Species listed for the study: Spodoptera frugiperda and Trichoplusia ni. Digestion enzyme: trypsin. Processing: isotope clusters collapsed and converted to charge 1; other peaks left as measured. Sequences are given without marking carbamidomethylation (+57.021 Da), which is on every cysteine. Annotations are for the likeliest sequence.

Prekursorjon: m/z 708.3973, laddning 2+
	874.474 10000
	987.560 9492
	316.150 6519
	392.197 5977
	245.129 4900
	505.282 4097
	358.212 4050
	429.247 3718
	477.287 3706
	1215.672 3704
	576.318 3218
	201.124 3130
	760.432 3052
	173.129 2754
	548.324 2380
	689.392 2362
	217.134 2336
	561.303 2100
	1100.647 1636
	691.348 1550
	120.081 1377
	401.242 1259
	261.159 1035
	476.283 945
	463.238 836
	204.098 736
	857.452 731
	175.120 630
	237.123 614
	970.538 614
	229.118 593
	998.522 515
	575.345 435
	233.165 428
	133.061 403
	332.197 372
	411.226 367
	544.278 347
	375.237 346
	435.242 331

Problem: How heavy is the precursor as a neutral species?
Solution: Mass (neutral) 1414.780 Da, computed as (m/z − 1.00728) × 2.

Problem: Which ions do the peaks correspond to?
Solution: 175.120 [y1], 375.237 [y3], 476.283 [y4], 575.345 [y5], 689.392 [y6], 760.432 [y7], 874.474 [y8], 987.560 [y9], 1100.647 [y10], 1215.672 [y11], 201.124 [b2], 316.150 [b3], 358.212 [y3-NH3], 857.452 [y8-NH3], 970.538 [y9-NH3], 411.226 [b4-H2O], 173.129 [a2], 229.118 [int LD], 401.242 [int VTSL]

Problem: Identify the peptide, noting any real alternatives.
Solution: SLDILNANVTSLR
Conf.: secure, 99%